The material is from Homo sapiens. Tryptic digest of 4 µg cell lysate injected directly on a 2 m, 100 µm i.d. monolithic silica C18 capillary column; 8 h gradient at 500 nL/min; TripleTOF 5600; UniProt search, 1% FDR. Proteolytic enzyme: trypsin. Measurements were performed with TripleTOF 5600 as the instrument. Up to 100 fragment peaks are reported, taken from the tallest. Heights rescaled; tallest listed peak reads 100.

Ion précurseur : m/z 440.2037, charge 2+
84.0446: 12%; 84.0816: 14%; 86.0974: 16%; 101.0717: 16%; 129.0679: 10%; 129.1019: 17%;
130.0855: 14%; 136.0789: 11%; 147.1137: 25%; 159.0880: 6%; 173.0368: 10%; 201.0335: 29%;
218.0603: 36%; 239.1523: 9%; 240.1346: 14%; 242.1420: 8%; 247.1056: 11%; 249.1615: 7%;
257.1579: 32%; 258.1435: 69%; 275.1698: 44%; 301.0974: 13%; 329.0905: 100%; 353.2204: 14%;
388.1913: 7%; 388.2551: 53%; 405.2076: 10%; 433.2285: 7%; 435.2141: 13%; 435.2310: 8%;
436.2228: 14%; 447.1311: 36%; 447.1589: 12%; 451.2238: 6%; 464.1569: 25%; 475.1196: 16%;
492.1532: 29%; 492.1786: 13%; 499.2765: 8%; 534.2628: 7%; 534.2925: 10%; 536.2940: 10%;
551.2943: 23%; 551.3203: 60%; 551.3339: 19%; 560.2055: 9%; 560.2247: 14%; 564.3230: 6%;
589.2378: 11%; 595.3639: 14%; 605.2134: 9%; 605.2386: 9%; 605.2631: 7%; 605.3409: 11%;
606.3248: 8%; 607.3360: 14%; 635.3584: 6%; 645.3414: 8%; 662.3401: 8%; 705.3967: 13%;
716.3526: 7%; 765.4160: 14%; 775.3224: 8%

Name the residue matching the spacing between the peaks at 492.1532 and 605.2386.
Measured gap 113.0854 versus residue mass 113.0841: a match to leucine or isoleucine (L/I).

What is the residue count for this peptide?
The peptide is 7 residues long.

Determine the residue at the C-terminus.
Lysine, K.

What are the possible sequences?
[Acetyl]-MAC[Carbamidomethyl]SLQK (0.85); other (0.15)

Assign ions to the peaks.
147.1137 [y1+], 275.1698 [y2+], 388.2551 [y3+], 492.1532 [b4+], 605.2386 [b5+], 129.1019 [y1-H2O+], 130.0855 [y1-NH3+], 257.1579 [y2-H2O+], 258.1435 [y2-NH3+], 464.1569 [a4+], 84.0446 [Imm-Q-NH3], 84.0816 [Imm-K-NH3], 86.0974 [Imm-L/I], 101.0717 [Imm-Q]

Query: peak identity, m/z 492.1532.
The ion b4+ accounts for m/z 492.1532: the first 4 residues (MACS), charge 1+.

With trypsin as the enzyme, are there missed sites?
No missed cleavages.

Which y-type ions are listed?
y1, y2 and y3.

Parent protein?
Homologous recombination OB-fold protein (HROB, Q8N3J3), residues 1 to 7.